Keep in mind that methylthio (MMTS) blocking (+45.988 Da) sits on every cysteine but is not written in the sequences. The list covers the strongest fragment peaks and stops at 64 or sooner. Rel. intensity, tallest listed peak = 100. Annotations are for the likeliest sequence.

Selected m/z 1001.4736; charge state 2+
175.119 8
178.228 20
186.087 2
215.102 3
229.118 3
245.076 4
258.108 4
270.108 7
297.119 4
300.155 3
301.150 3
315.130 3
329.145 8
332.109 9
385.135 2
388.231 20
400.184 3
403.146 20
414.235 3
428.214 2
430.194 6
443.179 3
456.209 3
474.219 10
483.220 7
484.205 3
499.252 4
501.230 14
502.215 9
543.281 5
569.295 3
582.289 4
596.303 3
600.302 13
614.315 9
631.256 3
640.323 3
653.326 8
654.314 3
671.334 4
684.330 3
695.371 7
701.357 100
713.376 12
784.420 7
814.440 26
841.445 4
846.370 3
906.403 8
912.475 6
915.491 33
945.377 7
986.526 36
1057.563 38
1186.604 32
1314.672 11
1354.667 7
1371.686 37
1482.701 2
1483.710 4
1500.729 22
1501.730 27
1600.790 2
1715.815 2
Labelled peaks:
y1	175.119
internal-GQ	186.087
internal-DV	215.102
internal-VE	229.118
internal-ED	245.076
internal-QE	258.108
b3-H2O	270.108
internal-EGQ-H2O	297.119
internal-EGQ	315.130
internal-QEA	329.145
internal-SED	332.109
b4-H2O	385.135
y4	388.231
internal-QEAA	400.184
b4	403.146
a5	474.219
b5-H2O	484.205
b5	502.215
b6	631.256
y7-NH3	684.330
y7	701.357
y8	814.440
y9	915.491
b9	945.377
y10	986.526
y11	1057.563
y12	1186.604
y13	1314.672
y14-NH3	1354.667
y14	1371.686
y15-NH3	1483.710
y15	1500.729
y15 13C	1501.730
Best match: ASEDVEGQEAATLPSEGGVR
Estimated probability: 99%
Other contenders: -
Elemental formula: C81H132N24O35
Calculated mass: 2000.9287 Da
Precursor mass error: +2.0 ppm
Share of listed intensity explained: 74%
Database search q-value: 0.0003
Precursor neutral mass: 2000.933 Da

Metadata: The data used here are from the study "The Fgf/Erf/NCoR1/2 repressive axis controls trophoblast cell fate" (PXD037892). Sample organism: Mus musculus. Sample conditions: strain: TSGFP trophoblast stem cell line; material: trophoblast stem cells; genotype: Tbl1x-3xFlag overexpression; treatment: PD0325901; dose: 3 µM; extract: anti-FLAG co-immunoprecipitation of nuclear extract, on-bead digest; method: Orbitrap Fusion Lumos. The proteins had been digested by trypsin. Ions fragmented via HCD.